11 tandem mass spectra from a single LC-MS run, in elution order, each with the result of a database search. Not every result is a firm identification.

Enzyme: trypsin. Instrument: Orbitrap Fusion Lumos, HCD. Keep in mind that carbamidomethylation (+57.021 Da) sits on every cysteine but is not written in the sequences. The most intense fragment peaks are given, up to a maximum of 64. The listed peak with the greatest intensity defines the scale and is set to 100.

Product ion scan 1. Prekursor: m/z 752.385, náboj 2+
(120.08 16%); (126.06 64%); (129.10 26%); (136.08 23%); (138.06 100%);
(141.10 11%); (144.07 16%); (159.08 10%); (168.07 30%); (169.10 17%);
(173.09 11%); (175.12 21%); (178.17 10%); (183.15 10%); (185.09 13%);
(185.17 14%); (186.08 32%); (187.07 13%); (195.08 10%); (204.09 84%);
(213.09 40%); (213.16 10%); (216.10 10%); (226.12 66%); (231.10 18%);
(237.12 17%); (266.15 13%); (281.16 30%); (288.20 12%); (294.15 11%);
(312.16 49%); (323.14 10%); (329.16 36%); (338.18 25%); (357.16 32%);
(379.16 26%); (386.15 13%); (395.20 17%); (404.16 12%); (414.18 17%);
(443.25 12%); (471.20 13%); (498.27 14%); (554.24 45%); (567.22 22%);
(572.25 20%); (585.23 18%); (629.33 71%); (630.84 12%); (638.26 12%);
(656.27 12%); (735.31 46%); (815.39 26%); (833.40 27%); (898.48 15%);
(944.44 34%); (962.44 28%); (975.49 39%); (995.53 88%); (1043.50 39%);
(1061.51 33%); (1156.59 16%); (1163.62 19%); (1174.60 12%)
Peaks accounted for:
159.08 → a(2)
175.12 → y(1)
187.07 → b(2)
216.10 → a(3)
323.14 → b(4)-H2O
498.27 → y(9)++
630.84 → y(12)++
898.48 → y(8)
995.53 → y(9)
1163.62 → y(11)
First choice: EGGPPAPPPNLTSNR
Match confidence: 0.90

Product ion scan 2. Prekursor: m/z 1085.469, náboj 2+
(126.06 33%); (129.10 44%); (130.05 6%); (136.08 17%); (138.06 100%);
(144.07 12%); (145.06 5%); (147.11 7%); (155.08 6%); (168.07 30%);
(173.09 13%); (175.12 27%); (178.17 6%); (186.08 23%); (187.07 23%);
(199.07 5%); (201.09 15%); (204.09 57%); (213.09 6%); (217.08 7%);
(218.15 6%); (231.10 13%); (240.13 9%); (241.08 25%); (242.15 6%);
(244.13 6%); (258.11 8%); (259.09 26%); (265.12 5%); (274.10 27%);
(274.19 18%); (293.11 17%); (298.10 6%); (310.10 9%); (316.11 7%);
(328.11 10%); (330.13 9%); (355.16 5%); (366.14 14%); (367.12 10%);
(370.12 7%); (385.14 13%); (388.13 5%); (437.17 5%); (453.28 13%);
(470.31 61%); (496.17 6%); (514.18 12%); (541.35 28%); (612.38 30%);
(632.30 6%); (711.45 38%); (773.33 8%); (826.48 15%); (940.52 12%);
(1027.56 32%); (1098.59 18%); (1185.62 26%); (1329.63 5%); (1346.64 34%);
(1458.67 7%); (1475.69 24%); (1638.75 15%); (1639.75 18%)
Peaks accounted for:
136.08 → imm. Y
175.12 → y(1)
231.10 → a(2)
240.13 → int AAP
241.08 → b(2)-H2O
242.15 → int VAA
259.09 → b(2)
274.10 → int Q[Deamidated]SG
274.19 → y(2)
328.11 → b(3)-H2O
330.13 → int N[Deamidated]DV
385.14 → b(4)-H2O
437.17 → int SGEY
453.28 → y(4)-NH3
470.31 → y(4)
514.18 → b(5)-H2O
541.35 → y(5)
612.38 → y(6)
711.45 → y(7)
826.48 → y(8)
1329.63 → y(13)-NH3
1346.64 → y(13)
1475.69 → y(14)
1638.75 → y(15)
1639.75 → y(15) M+1
First choice: EQ[Deamidated]SGEYECSASN[Deamidated]DVAAPVVR
Match confidence: 0.75
Also possible: EQ[Deamidated]SGEYECSASNDVAAPVVR isolated at M+1 (0.25)
A deamidated peptide is hard to tell from a heavier isotope of the unmodified one.

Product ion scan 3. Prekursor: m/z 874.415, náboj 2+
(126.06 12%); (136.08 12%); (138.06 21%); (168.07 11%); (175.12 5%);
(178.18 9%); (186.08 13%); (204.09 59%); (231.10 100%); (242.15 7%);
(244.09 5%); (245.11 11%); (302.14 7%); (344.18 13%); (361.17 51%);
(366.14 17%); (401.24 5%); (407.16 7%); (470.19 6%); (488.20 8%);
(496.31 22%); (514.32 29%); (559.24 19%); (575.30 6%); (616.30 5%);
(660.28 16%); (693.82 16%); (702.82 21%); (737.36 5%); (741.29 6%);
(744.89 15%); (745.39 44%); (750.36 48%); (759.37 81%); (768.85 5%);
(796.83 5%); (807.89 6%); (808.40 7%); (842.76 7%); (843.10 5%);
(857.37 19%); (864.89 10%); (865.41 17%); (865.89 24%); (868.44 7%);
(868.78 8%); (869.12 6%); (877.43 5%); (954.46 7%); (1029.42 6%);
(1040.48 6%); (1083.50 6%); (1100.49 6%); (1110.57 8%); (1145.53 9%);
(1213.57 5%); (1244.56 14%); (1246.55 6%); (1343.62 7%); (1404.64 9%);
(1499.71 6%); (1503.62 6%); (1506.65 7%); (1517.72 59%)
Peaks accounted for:
136.08 → imm. Y
231.10 → y(2)
344.18 → y(3)
693.82 → b(12)-H2O++
702.82 → b(12)++
750.36 → b(13)-H2O++
759.37 → b(13)++
807.89 → b(14)++
808.40 → b(14)++ M+1
865.41 → parent-H2O++
865.89 → parent-NH3++
1145.53 → b(9)
1404.64 → b(12)
1499.71 → b(13)-H2O
1517.72 → b(13)
First choice: KGDVVHCWYTGTLPD
Match confidence: 0.65

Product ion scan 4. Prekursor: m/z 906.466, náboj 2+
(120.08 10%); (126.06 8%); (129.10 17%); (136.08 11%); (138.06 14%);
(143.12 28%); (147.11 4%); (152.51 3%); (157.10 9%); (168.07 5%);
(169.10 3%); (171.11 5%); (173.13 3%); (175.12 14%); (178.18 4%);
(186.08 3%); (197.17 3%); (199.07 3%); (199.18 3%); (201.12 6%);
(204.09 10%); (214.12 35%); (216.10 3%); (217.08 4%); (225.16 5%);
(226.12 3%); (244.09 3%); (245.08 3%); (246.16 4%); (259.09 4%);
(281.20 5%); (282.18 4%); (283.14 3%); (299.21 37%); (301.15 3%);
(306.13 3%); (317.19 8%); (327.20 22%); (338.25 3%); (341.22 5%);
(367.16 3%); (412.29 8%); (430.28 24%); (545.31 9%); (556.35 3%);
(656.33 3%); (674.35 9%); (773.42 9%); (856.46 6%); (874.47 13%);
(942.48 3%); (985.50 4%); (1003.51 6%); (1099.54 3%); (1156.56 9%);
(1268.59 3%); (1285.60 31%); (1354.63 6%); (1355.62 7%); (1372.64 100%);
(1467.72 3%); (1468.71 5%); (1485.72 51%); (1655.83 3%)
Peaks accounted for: nothing assigned
First choice: no reliable match

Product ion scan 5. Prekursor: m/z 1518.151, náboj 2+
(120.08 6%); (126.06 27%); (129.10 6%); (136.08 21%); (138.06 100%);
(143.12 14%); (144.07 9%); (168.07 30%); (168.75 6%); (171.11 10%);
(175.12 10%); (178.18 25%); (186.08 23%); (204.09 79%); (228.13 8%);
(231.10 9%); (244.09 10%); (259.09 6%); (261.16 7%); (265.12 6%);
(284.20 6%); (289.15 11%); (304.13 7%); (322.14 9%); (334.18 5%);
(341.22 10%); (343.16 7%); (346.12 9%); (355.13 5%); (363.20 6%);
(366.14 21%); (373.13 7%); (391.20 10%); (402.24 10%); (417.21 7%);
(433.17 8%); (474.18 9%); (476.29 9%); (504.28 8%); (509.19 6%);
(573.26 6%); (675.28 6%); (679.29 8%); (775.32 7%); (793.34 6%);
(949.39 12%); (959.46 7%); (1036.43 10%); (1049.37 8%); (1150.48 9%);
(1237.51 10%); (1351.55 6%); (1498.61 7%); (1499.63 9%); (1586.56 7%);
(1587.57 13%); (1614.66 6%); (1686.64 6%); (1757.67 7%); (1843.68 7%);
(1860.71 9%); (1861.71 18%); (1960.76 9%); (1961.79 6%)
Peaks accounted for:
120.08 → imm. F
136.08 → imm. Y
143.12 → a(2)
171.11 → b(2)
284.20 → b(3)
341.22 → b(4)
476.29 → a(5)
504.28 → b(5)
949.39 → y(10)
959.46 → b(9)-H2O
1036.43 → y(11)
1150.48 → y(12)
1237.51 → y(13)
1351.55 → y(14)
1498.61 → y(15)
1843.68 → y(18)-NH3
1860.71 → y(18)
1861.71 → y(18) M+1
First choice: GILGYTEDQVVSCDFNSNSHSSTFDAGAG
Match confidence: 0.90

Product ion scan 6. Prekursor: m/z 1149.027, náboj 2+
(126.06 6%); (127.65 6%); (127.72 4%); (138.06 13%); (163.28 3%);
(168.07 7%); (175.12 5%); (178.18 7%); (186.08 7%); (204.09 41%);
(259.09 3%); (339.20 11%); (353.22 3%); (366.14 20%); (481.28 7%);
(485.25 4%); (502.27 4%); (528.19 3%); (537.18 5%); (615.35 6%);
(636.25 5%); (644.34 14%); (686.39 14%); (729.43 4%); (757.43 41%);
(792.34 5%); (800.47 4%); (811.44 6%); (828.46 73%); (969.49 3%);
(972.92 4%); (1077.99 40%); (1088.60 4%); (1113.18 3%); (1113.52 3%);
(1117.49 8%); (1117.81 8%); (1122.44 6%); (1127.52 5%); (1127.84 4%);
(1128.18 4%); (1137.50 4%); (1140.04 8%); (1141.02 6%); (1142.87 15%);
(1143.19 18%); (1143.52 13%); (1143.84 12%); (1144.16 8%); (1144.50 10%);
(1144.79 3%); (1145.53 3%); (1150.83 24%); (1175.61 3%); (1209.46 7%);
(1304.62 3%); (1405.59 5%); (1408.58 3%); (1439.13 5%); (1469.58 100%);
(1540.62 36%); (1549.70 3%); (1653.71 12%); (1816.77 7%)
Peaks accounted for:
175.12 → y(1)
339.20 → int PLQ
353.22 → b(4)
481.28 → b(5)
485.25 → y(3)
502.27 → int PLQY
615.35 → int PLQYL
644.34 → b(6)
686.39 → int PLQYLA
729.43 → a(7)
757.43 → b(7)
800.47 → a(8)
811.44 → b(8)-NH3
828.46 → b(8)
972.92 → y(16)++
1077.99 → y(18)++
1122.44 → y(9)
1175.61 → b(11)
1209.46 → y(10)
1405.59 → y(12)-CH4SO
1469.58 → y(12)
1540.62 → y(13)
1653.71 → y(14)
1816.77 → y(15)
First choice: AAPLQYLAPYSGCSM[Oxidation]GEYFR
Match confidence: 0.99

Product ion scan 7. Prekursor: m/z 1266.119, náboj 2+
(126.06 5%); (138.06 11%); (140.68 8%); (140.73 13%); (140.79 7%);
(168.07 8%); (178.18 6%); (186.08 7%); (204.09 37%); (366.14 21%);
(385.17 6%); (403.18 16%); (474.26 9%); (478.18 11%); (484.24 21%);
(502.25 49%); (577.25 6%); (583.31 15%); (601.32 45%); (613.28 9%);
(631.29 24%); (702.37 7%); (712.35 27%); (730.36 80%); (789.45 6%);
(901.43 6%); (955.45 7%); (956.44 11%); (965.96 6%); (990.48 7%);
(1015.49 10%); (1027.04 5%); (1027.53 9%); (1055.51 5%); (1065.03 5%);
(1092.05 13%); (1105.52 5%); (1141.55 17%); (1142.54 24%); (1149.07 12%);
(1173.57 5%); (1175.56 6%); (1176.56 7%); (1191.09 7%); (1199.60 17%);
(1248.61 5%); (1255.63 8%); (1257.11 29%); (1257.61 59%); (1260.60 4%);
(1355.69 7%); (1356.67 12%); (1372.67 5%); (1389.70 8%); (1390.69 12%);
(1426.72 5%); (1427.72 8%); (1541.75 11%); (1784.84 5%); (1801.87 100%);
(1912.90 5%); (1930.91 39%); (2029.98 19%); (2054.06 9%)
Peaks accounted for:
474.26 → a(5)
484.24 → b(5)-H2O
502.25 → b(5)
613.28 → b(6)-H2O
631.29 → b(6)
730.36 → b(14)-NH3++
1175.56 → b(11)
1176.56 → b(11) M+1
1257.11 → parent-NH3++
1257.61 → parent-NH3++ M+1
1355.69 → y(12)
First choice: TVVDSEGRTETTVTRHEADSSPR isolated at M+1
Match confidence: 0.55

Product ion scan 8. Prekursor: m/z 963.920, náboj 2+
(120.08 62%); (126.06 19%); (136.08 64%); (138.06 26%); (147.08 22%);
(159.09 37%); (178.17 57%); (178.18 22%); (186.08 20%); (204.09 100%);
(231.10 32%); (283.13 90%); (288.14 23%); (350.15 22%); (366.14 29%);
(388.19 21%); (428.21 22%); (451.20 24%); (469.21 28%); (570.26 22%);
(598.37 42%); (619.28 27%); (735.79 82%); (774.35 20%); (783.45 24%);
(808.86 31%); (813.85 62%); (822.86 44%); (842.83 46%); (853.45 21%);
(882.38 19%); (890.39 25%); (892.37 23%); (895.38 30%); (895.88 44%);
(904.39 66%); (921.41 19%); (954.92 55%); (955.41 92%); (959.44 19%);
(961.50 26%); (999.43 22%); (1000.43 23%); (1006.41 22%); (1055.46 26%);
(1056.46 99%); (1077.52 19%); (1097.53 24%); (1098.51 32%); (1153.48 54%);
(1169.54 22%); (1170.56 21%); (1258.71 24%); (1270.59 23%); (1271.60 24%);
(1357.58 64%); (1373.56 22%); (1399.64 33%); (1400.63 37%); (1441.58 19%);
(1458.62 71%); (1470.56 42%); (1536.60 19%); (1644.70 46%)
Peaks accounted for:
120.08 → imm. F
136.08 → imm. Y
159.09 → imm. W
283.13 → y(2)
288.14 → int TW
350.15 → int WY
451.20 → y(3)-H2O
469.21 → y(3)
570.26 → y(4)
619.28 → b(5)
774.35 → y(6)
813.85 → b(14)-H2O++
822.86 → b(14)++
892.37 → b(8)
895.38 → b(15)-H2O++
895.88 → b(15)-H2O++ M+1
904.39 → b(15)++
921.41 → y(7)
955.41 → parent-NH3++
1153.48 → b(10)
1357.58 → b(12)
1441.58 → b(13)-NH3
1458.62 → b(13)
1644.70 → b(14)
First choice: TKEEMSN[Deamidated]ANFGFTWYT
Match confidence: 0.85
Also possible: TKEEMSNAN[Deamidated]FGFTWYT (0.05)
Positional isomers that this scan does not fully resolve.

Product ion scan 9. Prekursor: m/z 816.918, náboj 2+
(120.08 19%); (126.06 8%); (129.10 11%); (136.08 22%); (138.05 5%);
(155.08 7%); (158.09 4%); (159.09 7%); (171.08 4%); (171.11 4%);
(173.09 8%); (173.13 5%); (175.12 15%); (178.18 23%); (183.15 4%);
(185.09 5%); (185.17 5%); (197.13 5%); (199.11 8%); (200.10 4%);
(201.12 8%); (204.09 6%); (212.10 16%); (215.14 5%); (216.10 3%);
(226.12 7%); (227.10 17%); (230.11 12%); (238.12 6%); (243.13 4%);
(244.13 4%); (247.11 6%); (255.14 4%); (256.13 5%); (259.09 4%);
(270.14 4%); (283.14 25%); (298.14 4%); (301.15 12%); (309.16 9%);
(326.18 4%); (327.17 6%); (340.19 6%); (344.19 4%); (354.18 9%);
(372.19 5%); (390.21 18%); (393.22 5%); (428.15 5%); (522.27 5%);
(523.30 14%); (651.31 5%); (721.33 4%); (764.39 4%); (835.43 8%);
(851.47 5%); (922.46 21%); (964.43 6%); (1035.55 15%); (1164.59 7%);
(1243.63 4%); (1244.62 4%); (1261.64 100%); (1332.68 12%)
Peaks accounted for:
120.08 → imm. F
155.08 → int AT-H2O
158.09 → y(1)-NH3
173.09 → int AT
173.13 → int LS-CO
175.12 → y(1)
199.11 → int PE-CO
201.12 → int LS
212.10 → b(3)-H2O
215.14 → int EL-CO
226.12 → int ATA-H2O
227.10 → int PE
230.11 → b(3)
243.13 → int EL
244.13 → int ATA
259.09 → int EE
283.14 → b(4)-H2O
298.14 → int APE
301.15 → b(4)
340.19 → int PEL
344.19 → a(5)
354.18 → b(5)-H2O
372.19 → b(5)
393.22 → y(3)
522.27 → y(4)
651.31 → y(5)
764.39 → y(6)
835.43 → y(7)
922.46 → y(8)
1035.55 → y(9)
1164.59 → y(10)
1243.63 → y(11)-H2O
1244.62 → y(11)-NH3
1261.64 → y(11)
1332.68 → y(12)
First choice: GATAAPELSALEEAFR
Match confidence: 0.99

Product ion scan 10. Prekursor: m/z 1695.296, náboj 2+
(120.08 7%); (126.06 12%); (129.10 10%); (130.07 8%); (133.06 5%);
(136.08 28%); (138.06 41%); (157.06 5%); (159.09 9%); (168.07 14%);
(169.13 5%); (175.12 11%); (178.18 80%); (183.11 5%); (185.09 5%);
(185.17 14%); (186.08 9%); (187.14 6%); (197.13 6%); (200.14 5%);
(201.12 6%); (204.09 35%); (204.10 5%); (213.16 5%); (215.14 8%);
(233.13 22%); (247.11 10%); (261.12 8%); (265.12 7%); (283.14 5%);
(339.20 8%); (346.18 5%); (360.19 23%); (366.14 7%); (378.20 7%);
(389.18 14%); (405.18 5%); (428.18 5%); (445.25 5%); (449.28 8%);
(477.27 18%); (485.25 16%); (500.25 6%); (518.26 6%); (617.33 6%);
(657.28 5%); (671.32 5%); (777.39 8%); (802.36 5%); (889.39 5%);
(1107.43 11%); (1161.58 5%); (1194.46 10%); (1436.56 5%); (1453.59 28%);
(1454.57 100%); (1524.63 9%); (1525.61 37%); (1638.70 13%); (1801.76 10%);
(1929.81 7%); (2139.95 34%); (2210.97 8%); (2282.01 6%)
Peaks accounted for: nothing assigned
First choice: unknown

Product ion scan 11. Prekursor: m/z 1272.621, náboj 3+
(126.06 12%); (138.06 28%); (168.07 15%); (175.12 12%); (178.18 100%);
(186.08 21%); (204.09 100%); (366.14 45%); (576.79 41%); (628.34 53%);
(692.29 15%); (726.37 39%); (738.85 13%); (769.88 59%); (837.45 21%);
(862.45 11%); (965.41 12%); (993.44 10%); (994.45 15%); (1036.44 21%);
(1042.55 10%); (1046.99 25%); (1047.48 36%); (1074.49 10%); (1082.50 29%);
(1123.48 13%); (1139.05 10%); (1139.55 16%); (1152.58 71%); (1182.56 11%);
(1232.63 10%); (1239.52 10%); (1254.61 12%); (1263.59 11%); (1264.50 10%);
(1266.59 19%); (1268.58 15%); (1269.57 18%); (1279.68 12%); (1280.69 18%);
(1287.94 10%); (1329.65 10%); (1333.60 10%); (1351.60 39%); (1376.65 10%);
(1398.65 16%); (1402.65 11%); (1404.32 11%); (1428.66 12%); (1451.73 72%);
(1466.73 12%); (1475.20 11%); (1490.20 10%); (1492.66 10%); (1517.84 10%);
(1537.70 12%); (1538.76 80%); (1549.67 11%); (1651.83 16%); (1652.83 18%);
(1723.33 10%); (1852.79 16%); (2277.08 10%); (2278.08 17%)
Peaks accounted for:
175.12 → y(1)
576.79 → y(11)++
628.34 → y(6)
726.37 → y(14)++
769.88 → y(15)++
965.41 → b(8)
1036.44 → b(9)
1123.48 → b(10)
1152.58 → y(11)
1232.63 → y(24)++
1351.60 → b(12)
1451.73 → y(14)
1538.76 → y(15)
1651.83 → y(16)
1652.83 → y(16) M+1
2277.08 → b(21)
2278.08 → b(21) M+1
First choice: TLYEEAEEASDISQQVAN[Deamidated]LAISPTTPGPSWPGDALR isolated at M+1
Match confidence: 0.65
Also possible: TLYEEAEEASDISQ[Deamidated]QVANLAISPTTPGPSWPGDALR isolated at M+1 (0.20)